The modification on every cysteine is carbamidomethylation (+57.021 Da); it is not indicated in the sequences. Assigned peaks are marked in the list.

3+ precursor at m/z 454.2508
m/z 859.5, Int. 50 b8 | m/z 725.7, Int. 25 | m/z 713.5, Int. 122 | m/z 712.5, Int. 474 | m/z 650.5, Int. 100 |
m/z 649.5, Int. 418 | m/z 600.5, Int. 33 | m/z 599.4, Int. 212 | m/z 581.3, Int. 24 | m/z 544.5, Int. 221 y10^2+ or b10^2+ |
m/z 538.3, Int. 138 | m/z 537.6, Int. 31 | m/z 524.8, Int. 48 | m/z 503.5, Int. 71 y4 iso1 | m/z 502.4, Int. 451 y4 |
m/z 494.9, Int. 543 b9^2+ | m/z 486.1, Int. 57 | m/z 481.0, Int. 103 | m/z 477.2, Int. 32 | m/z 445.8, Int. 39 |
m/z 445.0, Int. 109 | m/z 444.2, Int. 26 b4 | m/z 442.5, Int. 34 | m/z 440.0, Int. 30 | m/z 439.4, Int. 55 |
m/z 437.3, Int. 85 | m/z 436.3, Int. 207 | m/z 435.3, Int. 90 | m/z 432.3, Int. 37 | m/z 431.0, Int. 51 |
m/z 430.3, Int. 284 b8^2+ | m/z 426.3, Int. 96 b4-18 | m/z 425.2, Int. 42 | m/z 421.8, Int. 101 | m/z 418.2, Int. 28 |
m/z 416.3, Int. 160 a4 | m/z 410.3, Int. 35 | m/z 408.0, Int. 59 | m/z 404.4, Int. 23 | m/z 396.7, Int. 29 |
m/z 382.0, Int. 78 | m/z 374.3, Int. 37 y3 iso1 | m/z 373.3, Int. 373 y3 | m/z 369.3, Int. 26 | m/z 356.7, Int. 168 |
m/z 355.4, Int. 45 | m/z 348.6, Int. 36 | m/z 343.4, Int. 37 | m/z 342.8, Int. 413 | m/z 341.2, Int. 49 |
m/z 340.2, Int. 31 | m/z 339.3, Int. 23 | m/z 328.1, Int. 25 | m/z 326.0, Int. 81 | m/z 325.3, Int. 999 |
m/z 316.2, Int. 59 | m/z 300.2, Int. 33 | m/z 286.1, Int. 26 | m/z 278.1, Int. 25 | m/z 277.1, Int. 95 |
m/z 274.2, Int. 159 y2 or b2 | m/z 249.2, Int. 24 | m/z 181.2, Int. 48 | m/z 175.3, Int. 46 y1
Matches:
1. CLAVGMVKEVVR 90%
Formula: C58H105N17O16S2; Calculated monoisotopic mass: 1359.7367 Da; Explained intensity: 33%; Bond coverage: 4 of 11; Residues whose order the peaks leave open: C1-V4, G5-K8

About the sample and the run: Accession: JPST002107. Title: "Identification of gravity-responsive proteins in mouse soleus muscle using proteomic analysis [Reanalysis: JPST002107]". Species: Mus musculus. The sample was digested using trypsin. Fragmentation was carried out by CID, with LTQ Orbitrap Elite as the instrument. Expect fragment mass errors of up to 0.5 m/z.